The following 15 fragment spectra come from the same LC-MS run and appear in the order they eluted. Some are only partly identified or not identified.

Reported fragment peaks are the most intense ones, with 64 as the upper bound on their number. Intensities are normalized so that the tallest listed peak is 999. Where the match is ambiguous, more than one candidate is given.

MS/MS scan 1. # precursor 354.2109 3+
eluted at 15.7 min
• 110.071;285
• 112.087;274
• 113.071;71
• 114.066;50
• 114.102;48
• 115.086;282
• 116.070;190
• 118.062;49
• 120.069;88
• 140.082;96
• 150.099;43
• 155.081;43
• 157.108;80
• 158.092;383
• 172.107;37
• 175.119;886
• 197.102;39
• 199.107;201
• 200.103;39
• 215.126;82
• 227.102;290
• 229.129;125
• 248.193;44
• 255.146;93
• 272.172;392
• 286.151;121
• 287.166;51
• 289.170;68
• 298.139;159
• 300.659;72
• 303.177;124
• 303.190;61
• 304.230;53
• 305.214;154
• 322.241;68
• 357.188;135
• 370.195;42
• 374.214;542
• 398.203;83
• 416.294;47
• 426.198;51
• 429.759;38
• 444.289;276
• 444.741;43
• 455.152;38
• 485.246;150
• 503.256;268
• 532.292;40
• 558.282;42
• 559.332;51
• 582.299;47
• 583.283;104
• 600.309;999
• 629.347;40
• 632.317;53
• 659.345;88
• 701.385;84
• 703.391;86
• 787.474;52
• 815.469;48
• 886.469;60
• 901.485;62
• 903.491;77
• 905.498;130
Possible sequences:
  (tmtpro)-RPEAGAR - very high, 99%
Protein match: F-box/WD repeat-containing protein 8 (Fbxw8, Q8BIA4); Protein positions: 39-45
What each peak is:
| m/z | ion |
|---|---|
| 112.09 | R-NH3 immonium |
| 157.11 | y1-H2O |
| 158.09 | y1-NH3 |
| 175.12 | y1 |
| 199.11 | internal-PE-CO |
| 200.10 | internal-AGA |
| 227.10 | internal-PE |
| 229.13 | y2-NH3 |
| 286.15 | y3-NH3 |
| 298.14 | internal-PEA |
| 300.66 | y6++ |
| 303.18 | y3 |
| 305.21 | tag ion |
| 357.19 | y4-NH3 |
| 374.21 | y4 |
| 426.20 | internal-PEAGA |
| 485.25 | y5-H2O |
| 503.26 | y5 |
| 582.30 | y6-H2O |
| 583.28 | y6-NH3 |
| 600.31 | y6 |
| 787.47 | a5 |
| 815.47 | b5 |

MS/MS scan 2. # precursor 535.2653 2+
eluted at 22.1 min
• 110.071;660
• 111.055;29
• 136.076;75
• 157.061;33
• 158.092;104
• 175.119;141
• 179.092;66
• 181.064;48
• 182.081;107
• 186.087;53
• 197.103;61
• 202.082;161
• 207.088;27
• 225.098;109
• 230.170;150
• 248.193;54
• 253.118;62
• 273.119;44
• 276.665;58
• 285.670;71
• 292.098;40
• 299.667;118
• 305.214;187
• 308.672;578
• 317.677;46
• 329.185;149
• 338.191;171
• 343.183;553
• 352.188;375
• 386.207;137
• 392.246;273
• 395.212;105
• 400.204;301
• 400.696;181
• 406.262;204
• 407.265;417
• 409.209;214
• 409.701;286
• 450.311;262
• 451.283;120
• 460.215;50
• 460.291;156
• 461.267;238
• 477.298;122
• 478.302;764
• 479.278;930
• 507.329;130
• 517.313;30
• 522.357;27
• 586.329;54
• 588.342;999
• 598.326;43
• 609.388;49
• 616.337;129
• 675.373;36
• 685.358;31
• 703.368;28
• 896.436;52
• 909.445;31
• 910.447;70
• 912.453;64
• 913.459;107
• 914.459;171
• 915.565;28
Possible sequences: none found

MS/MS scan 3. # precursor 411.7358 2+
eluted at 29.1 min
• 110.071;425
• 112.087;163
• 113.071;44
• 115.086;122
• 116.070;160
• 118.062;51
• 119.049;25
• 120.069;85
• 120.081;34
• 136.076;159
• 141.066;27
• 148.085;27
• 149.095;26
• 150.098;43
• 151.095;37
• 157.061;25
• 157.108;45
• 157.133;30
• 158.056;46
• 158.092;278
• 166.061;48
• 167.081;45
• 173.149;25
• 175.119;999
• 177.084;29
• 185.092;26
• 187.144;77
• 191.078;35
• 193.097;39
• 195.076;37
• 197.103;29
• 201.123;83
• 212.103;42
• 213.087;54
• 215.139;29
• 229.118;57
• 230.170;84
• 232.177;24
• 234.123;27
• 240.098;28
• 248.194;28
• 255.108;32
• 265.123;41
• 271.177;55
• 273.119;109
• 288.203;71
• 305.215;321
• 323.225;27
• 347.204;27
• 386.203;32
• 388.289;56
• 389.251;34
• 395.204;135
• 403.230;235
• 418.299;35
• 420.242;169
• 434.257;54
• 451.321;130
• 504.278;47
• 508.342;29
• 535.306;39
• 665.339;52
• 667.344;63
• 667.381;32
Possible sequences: not identified

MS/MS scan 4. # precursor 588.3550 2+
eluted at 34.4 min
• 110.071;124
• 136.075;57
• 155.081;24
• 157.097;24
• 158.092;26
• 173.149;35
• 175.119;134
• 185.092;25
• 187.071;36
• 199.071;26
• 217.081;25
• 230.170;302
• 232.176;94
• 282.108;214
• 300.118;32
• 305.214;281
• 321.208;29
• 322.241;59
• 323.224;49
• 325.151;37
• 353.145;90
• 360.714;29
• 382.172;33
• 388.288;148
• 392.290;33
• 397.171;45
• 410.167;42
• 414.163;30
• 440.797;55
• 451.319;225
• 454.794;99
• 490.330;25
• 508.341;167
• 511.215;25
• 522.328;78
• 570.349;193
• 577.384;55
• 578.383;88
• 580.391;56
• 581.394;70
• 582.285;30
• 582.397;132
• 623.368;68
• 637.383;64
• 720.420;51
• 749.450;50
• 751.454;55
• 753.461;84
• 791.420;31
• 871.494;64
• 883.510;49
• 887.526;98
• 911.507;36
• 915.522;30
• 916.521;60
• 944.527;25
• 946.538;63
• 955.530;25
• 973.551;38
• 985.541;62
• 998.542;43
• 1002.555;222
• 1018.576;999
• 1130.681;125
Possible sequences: no reliable match

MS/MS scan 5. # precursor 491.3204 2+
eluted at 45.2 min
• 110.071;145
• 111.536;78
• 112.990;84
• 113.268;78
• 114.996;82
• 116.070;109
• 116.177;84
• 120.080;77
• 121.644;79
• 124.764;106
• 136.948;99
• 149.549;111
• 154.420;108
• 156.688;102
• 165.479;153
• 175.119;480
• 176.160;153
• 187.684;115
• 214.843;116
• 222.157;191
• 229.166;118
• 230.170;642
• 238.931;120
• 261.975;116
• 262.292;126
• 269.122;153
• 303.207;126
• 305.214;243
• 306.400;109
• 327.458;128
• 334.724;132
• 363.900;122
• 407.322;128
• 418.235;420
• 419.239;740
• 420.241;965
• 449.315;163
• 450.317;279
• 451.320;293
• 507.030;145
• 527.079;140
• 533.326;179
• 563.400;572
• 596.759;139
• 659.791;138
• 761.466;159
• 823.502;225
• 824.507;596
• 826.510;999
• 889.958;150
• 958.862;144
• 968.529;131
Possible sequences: unidentified

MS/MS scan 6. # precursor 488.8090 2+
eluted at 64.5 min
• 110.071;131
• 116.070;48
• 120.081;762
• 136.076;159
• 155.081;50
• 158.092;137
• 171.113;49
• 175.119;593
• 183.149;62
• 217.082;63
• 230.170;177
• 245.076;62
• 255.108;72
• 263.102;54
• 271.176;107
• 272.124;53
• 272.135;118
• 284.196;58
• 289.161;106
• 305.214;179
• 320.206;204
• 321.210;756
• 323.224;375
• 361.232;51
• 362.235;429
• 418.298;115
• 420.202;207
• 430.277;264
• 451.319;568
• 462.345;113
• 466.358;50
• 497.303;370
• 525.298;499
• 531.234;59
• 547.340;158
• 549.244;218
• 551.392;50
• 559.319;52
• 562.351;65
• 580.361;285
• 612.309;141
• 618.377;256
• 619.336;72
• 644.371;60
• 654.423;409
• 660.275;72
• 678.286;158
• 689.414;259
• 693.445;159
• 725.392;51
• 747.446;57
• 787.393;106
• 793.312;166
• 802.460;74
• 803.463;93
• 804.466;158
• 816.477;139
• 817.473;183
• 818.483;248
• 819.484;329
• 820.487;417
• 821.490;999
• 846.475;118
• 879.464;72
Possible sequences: no peptide assigned

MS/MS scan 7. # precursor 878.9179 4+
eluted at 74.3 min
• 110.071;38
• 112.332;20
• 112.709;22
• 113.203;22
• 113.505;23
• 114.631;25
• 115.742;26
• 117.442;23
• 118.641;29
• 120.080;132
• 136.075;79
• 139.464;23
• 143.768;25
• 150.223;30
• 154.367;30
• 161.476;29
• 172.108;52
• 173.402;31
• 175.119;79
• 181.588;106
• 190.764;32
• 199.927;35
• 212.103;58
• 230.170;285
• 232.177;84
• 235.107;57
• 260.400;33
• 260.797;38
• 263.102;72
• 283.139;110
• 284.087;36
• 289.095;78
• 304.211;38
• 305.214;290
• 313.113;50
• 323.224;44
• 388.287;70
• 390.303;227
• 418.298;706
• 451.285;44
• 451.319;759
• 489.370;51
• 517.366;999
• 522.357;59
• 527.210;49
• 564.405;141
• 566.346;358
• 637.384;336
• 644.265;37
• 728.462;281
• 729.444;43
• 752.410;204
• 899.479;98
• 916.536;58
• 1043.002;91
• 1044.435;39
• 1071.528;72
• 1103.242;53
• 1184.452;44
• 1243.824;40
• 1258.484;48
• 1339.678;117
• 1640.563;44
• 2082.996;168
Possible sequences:
  (tmtpro)-LVPNPGQEDNDRDGVGDAC(cam)QGDFDADK(tmtpro) - high, 90%
What each peak is:
| m/z | ion |
|---|---|
| 120.08 | F immonium |
| 212.10 | internal-PN |
| 235.11 | internal-DF-CO |
| 263.10 | internal-DF |
| 283.14 | internal-PGQ |
| 289.10 | internal-C(cam)Q |
| 305.21 | tag ion |
| 390.30 | a1 |
| 418.30 | b1 |
| 451.32 | y1 |
| 489.37 | a2 |
| 517.37 | b2 |
| 527.21 | internal-PGQED |
| 566.35 | y2 |
| 637.38 | y3 |
| 728.46 | b4 |
| 752.41 | y4 |
| 899.48 | y5 |
| 1071.53 | y7 |
| 2083.00 | b17 |

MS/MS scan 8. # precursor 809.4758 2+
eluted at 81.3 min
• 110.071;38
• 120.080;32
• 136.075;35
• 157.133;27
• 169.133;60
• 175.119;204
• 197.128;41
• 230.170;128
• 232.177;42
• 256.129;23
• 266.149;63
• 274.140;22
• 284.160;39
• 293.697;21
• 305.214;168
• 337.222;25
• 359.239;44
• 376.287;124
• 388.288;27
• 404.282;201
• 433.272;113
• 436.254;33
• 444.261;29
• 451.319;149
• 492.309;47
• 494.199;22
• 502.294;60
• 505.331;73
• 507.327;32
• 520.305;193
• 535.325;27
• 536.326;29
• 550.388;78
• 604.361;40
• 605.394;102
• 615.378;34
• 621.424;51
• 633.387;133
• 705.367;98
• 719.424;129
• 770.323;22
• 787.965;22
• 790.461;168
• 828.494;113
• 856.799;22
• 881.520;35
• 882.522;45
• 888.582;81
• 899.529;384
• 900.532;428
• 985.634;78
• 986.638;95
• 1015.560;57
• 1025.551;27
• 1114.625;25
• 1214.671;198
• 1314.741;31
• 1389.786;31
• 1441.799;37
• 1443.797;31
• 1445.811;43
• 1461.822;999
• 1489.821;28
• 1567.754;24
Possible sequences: not identified

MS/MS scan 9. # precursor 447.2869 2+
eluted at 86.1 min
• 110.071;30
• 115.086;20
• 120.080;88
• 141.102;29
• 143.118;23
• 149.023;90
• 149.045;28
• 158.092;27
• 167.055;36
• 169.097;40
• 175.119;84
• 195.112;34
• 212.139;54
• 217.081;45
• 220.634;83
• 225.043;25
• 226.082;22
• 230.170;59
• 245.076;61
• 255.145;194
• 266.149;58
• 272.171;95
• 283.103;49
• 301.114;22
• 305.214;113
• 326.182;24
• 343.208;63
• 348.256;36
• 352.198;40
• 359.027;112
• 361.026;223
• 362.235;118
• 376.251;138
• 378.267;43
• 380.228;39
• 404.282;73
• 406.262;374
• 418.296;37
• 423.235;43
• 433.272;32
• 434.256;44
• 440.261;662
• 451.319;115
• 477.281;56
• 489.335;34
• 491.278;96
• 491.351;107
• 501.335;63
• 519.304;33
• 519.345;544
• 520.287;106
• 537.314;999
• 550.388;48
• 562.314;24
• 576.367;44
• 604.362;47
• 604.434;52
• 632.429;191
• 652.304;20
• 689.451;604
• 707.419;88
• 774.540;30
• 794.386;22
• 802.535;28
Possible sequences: unassigned

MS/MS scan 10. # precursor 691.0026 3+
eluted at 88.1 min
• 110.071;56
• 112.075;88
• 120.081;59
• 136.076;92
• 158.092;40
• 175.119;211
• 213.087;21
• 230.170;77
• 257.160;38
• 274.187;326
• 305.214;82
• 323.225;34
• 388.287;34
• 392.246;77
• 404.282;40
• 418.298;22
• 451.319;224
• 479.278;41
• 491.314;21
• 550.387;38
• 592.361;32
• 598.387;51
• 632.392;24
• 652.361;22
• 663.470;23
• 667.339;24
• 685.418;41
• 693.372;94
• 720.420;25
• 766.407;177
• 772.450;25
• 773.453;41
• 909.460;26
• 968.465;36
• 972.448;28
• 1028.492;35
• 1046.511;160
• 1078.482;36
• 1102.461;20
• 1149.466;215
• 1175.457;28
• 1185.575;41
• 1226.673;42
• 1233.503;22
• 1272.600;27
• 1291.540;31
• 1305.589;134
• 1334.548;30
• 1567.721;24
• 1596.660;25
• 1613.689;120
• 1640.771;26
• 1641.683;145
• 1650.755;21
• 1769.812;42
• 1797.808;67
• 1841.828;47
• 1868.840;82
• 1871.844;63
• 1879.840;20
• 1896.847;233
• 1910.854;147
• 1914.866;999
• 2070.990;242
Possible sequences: unidentified

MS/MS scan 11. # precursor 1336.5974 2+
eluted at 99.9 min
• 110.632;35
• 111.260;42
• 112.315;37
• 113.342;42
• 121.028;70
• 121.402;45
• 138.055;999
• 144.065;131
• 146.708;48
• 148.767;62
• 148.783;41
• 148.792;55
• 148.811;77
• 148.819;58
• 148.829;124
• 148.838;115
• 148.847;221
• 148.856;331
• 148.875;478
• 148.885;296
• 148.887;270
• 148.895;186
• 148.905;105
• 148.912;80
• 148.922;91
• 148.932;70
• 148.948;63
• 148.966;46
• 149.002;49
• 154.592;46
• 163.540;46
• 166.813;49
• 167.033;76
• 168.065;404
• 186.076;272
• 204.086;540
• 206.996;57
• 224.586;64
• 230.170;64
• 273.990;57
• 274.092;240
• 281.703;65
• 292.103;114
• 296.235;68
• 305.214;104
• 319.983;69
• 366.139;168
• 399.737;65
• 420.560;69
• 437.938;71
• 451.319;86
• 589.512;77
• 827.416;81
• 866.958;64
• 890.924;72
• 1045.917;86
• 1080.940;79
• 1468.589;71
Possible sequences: no reliable match

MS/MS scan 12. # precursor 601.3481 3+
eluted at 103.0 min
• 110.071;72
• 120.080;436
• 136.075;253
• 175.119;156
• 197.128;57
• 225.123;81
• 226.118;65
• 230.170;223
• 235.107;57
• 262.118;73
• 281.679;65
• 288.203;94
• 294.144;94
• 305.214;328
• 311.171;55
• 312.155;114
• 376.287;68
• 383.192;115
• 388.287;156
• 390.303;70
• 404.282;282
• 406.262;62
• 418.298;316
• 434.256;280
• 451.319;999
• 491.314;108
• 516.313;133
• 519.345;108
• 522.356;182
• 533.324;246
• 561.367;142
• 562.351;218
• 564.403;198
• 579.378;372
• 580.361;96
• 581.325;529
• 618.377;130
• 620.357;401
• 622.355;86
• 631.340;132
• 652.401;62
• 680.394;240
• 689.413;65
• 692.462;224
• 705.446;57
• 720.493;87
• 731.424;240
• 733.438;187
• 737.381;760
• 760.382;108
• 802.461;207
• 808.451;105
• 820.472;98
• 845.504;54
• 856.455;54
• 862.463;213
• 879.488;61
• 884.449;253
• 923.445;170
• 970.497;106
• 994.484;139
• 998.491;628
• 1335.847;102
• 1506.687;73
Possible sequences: none found

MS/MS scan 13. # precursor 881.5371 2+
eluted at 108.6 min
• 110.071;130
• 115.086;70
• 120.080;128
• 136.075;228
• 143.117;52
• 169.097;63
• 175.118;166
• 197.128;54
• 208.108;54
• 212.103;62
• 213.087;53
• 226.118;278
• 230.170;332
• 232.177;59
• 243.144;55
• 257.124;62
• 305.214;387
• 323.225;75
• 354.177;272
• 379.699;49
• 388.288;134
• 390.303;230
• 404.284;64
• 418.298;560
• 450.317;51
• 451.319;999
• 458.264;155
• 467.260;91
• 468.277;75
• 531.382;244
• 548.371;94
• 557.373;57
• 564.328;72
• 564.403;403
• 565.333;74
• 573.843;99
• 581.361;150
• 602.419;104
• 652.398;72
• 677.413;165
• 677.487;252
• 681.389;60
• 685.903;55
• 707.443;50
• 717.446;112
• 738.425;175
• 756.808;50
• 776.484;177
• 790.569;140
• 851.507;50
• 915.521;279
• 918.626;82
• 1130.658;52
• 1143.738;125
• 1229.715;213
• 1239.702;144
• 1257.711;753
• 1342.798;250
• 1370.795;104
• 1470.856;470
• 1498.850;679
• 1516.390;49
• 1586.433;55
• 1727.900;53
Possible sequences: none found

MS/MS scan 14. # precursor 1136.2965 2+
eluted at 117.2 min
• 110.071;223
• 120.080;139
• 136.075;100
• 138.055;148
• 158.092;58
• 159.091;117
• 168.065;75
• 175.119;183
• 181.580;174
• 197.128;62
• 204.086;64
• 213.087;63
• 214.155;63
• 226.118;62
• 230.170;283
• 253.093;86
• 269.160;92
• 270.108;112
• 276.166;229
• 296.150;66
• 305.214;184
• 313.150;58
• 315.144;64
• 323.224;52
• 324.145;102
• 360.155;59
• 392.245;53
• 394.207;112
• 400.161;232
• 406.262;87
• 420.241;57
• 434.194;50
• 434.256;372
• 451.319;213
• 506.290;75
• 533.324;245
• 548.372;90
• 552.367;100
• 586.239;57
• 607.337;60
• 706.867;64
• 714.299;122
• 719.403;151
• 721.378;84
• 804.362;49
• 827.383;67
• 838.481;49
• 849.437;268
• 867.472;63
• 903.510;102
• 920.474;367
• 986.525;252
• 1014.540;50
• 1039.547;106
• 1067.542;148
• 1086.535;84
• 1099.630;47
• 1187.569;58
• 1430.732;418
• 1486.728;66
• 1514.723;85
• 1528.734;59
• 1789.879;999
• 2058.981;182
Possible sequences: unidentified

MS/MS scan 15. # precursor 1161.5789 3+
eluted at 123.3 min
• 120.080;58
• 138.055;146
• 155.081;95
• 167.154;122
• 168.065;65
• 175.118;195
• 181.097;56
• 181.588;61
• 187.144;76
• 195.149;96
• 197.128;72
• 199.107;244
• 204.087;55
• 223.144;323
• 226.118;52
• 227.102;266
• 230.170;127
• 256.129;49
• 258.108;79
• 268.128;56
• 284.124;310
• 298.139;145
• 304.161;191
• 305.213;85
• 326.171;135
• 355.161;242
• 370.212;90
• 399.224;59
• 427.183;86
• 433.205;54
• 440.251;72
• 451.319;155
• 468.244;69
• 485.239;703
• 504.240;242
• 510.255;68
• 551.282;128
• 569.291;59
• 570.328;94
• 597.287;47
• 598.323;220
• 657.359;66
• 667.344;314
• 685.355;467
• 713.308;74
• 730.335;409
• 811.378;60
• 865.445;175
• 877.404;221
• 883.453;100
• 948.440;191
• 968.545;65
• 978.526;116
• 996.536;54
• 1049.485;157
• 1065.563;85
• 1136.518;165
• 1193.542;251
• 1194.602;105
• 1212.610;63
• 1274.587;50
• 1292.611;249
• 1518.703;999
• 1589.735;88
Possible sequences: no reliable match

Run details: The sample under study is from Mus musculus. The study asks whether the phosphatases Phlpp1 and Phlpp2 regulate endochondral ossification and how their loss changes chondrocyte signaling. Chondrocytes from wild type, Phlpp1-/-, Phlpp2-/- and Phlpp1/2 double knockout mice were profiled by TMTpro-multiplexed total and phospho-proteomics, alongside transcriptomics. The sample: material: chondrocytes; extract: total protein (unenriched); fraction: 04. Protein cleavage by trypsin. Instrument = Orbitrap Fusion Lumos.